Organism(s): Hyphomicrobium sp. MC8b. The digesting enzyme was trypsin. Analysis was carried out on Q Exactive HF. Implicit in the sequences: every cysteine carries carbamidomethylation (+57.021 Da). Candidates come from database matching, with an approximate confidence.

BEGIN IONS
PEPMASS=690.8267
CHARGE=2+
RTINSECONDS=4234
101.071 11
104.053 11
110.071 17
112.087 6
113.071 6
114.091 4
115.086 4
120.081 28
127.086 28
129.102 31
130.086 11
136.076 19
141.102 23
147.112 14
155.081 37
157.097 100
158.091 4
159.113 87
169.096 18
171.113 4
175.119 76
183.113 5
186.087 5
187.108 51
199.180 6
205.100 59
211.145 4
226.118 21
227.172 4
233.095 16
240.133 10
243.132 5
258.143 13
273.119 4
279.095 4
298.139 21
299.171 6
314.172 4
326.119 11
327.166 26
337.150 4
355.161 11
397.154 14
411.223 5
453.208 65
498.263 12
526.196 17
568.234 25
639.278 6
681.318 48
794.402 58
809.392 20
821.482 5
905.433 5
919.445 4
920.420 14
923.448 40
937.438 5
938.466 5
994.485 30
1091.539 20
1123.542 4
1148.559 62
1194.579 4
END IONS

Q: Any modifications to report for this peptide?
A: No modifications to list.

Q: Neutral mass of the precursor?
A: Neutral mass: 1379.639 Da; formula: (m/z − 1.00728) × 2.

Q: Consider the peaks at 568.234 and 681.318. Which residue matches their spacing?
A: Delta = 113.084; match: leucine or isoleucine (L/I) (residue mass 113.084).

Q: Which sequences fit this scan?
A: {"TMGPAELLDYDR": "99%"}

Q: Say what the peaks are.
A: {"104.053": "imm. M", "112.087": "imm. R-NH3", "127.086": "GP-CO internal", "136.076": "imm. Y", "141.102": "PA-CO internal", "155.081": "GP internal", "158.091": "y1-NH3", "169.096": "PA internal", "175.119": "y1", "205.100": "a2", "226.118": "GPA internal", "233.095": "b2", "243.132": "EL internal", "273.119": "y2-NH3", "279.095": "DY internal", "298.139": "PAE internal", "314.172": "AEL internal", "355.161": "GPAE internal", "411.223": "PAEL internal", "453.208": "y3", "568.234": "y4", "681.318": "y5", "794.402": "y6", "905.433": "y7-H2O", "923.448": "y7", "994.485": "y8", "1091.539": "y9", "1148.559": "y10"}

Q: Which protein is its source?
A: phosphoenolpyruvate--protein phosphotransferase (SAMN04488557_3643, A0A1I7NUA9, Hyphomicrobium facile), residues 349 to 360 (other genes whose proteins hold it: 1).